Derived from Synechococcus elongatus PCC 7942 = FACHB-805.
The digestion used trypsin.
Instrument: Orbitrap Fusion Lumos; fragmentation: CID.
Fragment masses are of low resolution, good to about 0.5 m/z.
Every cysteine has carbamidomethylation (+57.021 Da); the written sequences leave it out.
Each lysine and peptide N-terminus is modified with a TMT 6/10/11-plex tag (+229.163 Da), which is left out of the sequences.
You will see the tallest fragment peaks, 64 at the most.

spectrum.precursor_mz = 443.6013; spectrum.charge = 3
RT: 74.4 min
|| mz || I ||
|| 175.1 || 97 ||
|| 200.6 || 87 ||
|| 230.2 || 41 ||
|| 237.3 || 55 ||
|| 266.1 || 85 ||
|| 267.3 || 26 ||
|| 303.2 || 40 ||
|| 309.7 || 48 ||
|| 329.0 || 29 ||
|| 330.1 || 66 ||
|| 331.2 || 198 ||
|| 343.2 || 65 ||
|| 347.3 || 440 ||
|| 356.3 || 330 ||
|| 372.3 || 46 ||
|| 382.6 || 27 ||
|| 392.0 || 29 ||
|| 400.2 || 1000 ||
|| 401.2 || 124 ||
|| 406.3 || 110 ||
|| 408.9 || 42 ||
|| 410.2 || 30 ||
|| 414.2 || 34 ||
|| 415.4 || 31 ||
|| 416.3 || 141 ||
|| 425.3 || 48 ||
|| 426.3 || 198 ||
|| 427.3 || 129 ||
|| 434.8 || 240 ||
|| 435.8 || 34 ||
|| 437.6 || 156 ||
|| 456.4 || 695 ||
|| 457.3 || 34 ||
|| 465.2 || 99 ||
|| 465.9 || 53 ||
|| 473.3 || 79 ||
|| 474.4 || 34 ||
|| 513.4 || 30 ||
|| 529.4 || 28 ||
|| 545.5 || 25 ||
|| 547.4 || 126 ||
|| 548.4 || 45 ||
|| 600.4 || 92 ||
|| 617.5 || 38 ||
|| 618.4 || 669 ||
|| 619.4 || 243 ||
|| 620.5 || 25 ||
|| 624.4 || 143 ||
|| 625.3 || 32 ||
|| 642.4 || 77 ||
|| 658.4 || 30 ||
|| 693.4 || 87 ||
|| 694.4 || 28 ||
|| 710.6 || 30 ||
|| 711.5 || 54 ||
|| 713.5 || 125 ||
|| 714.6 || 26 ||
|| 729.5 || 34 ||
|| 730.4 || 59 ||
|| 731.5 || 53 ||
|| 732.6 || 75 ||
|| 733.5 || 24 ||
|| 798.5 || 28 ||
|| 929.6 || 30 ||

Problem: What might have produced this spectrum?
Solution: LGFAPTIPGAR - 99%

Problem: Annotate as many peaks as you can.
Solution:
| m/z | ion |
|---|---|
| 175.1 | y1 |
| 303.2 | y3 |
| 711.5 | y7 |
| 356.3 | y7++ |
| 343.2 | b1 |
| 547.4 | b3 |
| 618.4 | b4 |
| 693.4 | y7-H2O |
| 347.3 | y7-H2O++ |
| 600.4 | b4-H2O |
| 372.3 | a2 |
| 200.6 | y4++ or b2++ |
| 400.2 | y4 or b2 |
| 456.4 | b7-H2O++ or y9-H2O++ |
| 465.2 | y9++ or b7++ |
| 437.6 | p-H2O+++ |
| 548.4 | b3 13C |
| 619.4 | b4 13C |
| 694.4 | y7-H2O 13C |

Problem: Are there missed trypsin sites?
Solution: It has none.

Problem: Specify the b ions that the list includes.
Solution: b1, b3 and b4.